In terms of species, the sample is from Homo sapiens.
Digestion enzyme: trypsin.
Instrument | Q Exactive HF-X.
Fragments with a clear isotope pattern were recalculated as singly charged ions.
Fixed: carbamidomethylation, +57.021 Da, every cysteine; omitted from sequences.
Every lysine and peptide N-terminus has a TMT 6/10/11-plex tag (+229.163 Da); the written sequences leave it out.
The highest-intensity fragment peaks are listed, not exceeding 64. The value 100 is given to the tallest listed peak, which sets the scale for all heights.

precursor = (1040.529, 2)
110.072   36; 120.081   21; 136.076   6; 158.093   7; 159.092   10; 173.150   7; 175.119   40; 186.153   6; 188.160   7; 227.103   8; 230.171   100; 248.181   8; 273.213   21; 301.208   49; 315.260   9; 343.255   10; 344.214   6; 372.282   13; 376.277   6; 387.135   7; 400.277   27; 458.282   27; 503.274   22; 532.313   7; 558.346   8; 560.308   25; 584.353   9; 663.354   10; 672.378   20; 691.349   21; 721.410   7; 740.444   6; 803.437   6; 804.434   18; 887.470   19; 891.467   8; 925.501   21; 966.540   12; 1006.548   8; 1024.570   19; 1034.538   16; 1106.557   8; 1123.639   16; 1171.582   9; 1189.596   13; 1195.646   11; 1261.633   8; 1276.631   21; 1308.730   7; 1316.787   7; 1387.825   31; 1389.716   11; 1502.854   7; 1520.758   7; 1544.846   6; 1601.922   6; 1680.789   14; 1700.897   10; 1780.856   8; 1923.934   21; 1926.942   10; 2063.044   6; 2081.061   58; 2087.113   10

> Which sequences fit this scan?
- AVCMLSNTTAVAEAWAR	99%

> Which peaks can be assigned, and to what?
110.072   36 unknown; 120.081   21 unknown; 136.076   6 unknown; 158.093   7 y1-NH3; 159.092   10 Imm-W; 173.150   7 unknown; 175.119   40 y1; 186.153   6 unknown; 188.160   7 unknown; 227.103   8 unknown; 230.171   100 tag ion; 248.181   8 unknown; 273.213   21 a1; 301.208   49 b1; 315.260   9 unknown; 343.255   10 unknown; 344.214   6 unknown; 372.282   13 a2; 376.277   6 unknown; 387.135   7 unknown; 400.277   27 b2; 458.282   27 unknown; 503.274   22 y4; 532.313   7 a3; 558.346   8 unknown; 560.308   25 b3; 584.353   9 unknown; 663.354   10 a4; 672.378   20 unknown; 691.349   21 b4; 721.410   7 unknown; 740.444   6 unknown; 803.437   6 unknown; 804.434   18 b5; 887.470   19 unknown; 891.467   8 b6; 925.501   21 unknown; 966.540   12 unknown; 1006.548   8 unknown; 1024.570   19 unknown; 1034.538   16 unknown; 1106.557   8 b8; 1123.639   16 unknown; 1171.582   9 y11-H2O; 1189.596   13 y11; 1195.646   11 unknown; 1261.633   8 unknown; 1276.631   21 y12; 1308.730   7 unknown; 1316.787   7 unknown; 1387.825   31 unknown; 1389.716   11 y13; 1502.854   7 unknown; 1520.758   7 y14; 1544.846   6 unknown; 1601.922   6 unknown; 1680.789   14 y15; 1700.897   10 unknown; 1780.856   8 unknown; 1923.934   21 unknown; 1926.942   10 unknown; 2063.044   6 unknown; 2081.061   58 unknown; 2087.113   10 unknown

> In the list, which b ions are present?
b1, b2, b3, b4, b5, b6 and b8.

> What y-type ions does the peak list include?
y1, y4, y11, y12, y13, y14 and y15.

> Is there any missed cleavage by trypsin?
No missed cleavages.